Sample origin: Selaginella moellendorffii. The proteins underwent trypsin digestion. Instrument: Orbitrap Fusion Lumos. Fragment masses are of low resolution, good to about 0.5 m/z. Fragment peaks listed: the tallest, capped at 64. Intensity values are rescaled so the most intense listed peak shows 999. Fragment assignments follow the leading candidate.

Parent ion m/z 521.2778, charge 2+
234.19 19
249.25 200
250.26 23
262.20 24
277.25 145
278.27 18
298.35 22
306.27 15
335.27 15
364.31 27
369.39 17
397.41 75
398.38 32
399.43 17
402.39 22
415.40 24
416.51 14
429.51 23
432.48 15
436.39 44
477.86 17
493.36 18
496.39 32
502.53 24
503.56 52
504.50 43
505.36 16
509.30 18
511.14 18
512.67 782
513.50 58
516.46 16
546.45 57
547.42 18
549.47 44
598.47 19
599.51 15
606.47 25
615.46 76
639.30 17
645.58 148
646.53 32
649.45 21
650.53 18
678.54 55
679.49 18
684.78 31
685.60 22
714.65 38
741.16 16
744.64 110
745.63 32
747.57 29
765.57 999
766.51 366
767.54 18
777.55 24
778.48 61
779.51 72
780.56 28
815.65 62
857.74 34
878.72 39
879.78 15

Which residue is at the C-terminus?
The residue is lysine (K).

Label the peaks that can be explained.
765.57 [y7+]; 512.67 [prec-H2O++]; 766.51 [y7+ isotope]; 249.25 [a2+]; 277.25 [b2+]; 678.54 [y6+]; 436.39 [y4+]; 549.47 [y5+]; 747.57 [y7-H2O+]; 364.31 [b3+]; 606.47 [b5+]; 679.49 [y6+ isotope]

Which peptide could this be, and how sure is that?
YLSELTTSK
Confidence: very strong, 99%
Other contenders: -

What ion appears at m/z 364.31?
The peak at m/z 364.31 is b3+: the first 3 residues (YLS), charge 1+.

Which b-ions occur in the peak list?
b2, b3 and b5.

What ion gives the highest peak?
The ion y7+ gives the peak at m/z 765.57; it corresponds to the last 7 residues (SELTTSK), charge 1+.